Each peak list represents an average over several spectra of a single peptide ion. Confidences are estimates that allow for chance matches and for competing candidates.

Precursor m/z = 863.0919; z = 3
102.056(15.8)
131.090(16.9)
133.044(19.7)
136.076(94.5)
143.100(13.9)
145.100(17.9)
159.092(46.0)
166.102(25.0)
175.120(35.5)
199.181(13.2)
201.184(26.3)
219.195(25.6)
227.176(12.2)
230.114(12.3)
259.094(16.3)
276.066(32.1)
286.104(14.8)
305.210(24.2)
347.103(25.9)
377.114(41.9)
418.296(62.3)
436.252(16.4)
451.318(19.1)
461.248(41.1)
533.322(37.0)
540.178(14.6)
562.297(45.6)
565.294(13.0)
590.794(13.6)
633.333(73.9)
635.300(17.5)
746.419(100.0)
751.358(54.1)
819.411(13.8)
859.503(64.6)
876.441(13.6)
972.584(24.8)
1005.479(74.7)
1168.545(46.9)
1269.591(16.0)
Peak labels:
* 175.12 = y1 +R
* 461.25 = y5
* 562.30 = y6 +T
* 633.33 = y7 +A
* 746.42 = y8 +I
* 859.50 = y9 +I
* 972.58 = y10 +L
* 418.30 = b1 +(itraq8)-L
* 533.32 = b2 +N(deam)
* 819.41 = b5 +GDN
* 876.44 = b6 +G
* 1005.48 = b7 +E
* 1168.55 = b8 +Y
* 1269.59 = b9 +T
* 199.18 = int LI-CO
* 227.18 = int LI
* 230.11 = int ATG
* 276.07 = int C(cam)D
* 347.10 = int C(cam)DA
* 377.11 = int TC(cam)D
* 540.18 = int YTC(cam)D
* 102.06 = imm E
* 133.04 = imm C(cam)
* 136.08 = imm Y
* 305.21 = whole tag
Proposed sequence: (itraq8)-LN(deam)GDNGEYTC(cam)DALIIATGASAR [90%] / (itraq8)-LNGDN(deam)GEYTC(cam)DALIIATGASAR [10%]
These differ only in where the modification sits.
Modified residues: an iTRAQ 8-plex tag on the N-terminus, deamidation on N2 and carbamidomethylation on C10; Matched intensity: 74%; Source protein: Thioredoxin reductase (trxB, P0A9P4); Protein positions: 97-118; Species: Escherichia coli

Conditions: Organism(s): Escherichia coli. Frag. method: HCD.